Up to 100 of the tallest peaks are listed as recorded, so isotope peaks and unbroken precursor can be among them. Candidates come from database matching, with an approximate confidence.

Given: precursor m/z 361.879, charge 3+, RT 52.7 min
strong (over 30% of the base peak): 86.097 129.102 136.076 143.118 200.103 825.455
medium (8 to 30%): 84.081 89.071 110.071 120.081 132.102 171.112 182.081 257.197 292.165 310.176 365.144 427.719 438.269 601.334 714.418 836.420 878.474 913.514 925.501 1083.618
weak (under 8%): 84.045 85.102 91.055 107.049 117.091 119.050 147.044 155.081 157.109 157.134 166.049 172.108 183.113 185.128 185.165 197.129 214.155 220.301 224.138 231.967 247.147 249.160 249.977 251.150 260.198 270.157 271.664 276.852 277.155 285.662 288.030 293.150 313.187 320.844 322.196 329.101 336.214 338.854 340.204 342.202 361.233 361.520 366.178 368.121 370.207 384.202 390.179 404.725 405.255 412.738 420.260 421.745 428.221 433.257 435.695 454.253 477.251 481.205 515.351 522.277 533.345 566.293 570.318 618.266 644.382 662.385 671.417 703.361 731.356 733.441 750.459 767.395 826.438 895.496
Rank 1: GLAQLYKKY
Confidence: 85%
Runners-up: GLAQIYKKY (confidence 10%)
These differ only by I and L, which have the same mass.
PTMs: none; Chemical formula: C52H82N12O13; Monoisotopic mass: 1082.6124 Da; Bond coverage: 7 of 8; Neutral mass: 1082.615 Da
Annotated peaks (best match):
* 84.045 = immonium Q-NH3
* 84.081 = immonium K-NH3
* 86.097 = immonium L/I
* 136.076 = immonium Y
* 143.118 = a2
* 157.134 = int. LA-CO
* 171.112 = b2
* 172.108 = int. AQ-CO
* 182.081 = y1
* 185.128 = int. LA
* 200.103 = int. AQ
* 214.155 = a3
* 224.138 = b3-H2O
* 249.160 = int. LY-CO
* 257.197 = int. KK
* 277.155 = int. LY
* 292.165 = y2-H2O
* 293.150 = y2-NH3
* 310.176 = y2
* 313.187 = int. LAQ
* 370.207 = b4
* 420.260 = y3-H2O
* 421.745 = y6++
* 438.269 = y3
* 533.345 = int. LYKK
* 601.334 = y4
* 714.418 = y5
* 825.455 = y6-NH3
* 913.514 = y7
* 1083.618 = precursor

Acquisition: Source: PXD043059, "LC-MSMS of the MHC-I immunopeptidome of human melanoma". The material is from Homo sapiens. The sample: extract: MHC class I immunoprecipitated peptides. The experiment did not involve protease digestion of the sample. Instrument for these spectra: orbitrap.